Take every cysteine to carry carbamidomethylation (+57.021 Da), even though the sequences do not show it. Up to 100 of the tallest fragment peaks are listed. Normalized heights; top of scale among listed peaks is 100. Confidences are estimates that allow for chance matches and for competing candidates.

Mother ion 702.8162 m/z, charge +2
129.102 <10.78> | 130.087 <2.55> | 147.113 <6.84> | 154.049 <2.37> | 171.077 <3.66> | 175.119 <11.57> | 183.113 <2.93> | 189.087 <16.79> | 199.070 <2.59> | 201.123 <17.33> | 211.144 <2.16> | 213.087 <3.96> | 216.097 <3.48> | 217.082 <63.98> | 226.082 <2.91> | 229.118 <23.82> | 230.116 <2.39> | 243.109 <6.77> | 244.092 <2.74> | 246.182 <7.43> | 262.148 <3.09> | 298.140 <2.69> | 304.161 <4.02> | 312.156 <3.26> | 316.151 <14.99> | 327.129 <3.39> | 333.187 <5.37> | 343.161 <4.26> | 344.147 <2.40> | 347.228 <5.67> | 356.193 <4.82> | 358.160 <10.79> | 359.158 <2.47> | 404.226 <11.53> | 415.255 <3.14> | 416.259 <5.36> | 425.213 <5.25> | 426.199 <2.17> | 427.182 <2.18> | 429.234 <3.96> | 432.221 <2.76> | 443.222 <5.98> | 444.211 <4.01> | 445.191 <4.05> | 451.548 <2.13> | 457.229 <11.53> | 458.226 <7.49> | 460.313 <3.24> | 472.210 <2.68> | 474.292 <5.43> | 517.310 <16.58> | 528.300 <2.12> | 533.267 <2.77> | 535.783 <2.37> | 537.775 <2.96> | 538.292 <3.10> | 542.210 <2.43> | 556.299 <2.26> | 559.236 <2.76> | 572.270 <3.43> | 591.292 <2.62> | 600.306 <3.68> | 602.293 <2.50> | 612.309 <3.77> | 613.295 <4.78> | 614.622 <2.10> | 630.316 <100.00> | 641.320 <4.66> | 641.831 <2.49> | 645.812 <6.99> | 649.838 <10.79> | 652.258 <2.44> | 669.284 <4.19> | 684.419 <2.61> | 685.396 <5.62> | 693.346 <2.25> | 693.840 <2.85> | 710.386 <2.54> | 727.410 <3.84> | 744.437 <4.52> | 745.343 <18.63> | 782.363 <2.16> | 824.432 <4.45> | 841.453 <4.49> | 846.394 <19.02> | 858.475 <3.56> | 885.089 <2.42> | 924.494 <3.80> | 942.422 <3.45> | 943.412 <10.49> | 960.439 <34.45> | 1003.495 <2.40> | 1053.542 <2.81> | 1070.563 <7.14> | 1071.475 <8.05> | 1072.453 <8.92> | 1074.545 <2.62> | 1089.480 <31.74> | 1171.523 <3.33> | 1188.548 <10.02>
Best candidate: SEVENTDPTQER
Assignment confidence: 99%
Molecular formula: C55H89N17O26
Explained intensity: 63%
Cleavages seen: 10 of 11
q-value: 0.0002
Observed mass: 1403.618 Da
Specificity: one end was not made by the enzyme
Residues whose order the peaks leave open: S1-E2
Fragment annotation: y5 630.32, b2 217.08, y8 960.44, y9 1089.48, internal EV 229.12, y7 846.39, y6 745.34, internal EV-CO 201.12, a2 189.09, b3 316.15, y1 175.12, internal EVE 358.16, y8-NH3 943.41, y10 1188.55, y9-NH3 1072.45, y9-H2O 1071.48, y5-NH3 613.30, internal VEN 343.16, b4 445.19, y2 304.16, internal VENT 444.21, internal DP 213.09, y5-H2O 612.31, internal NT 216.10, y8-H2O 942.42, y10-NH3 1171.52, internal EN-H2O 226.08, y4 533.27, y3 432.22, b5 559.24, internal EN 244.09, b3-H2O 298.14, y8-NH3++ 472.21, b2-H2O 199.07, internal TQE 359.16, b5-NH3 542.21, b4-H2O 427.18

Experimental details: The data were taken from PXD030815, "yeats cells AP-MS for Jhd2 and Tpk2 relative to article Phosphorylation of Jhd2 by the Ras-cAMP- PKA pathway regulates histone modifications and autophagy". The sample originates from Saccharomyces cerevisiae. The sample: material: affinity-purified protein complexes from cell lysate; medium: YPD rich medium; time: grown to OD600 1.0; extract: anti-FLAG or IgG bead affinity purification, on-bead trypsin digest. The proteins underwent trypsin digestion. The spectra come from Q Exactive HF, and fragmentation was by HCD.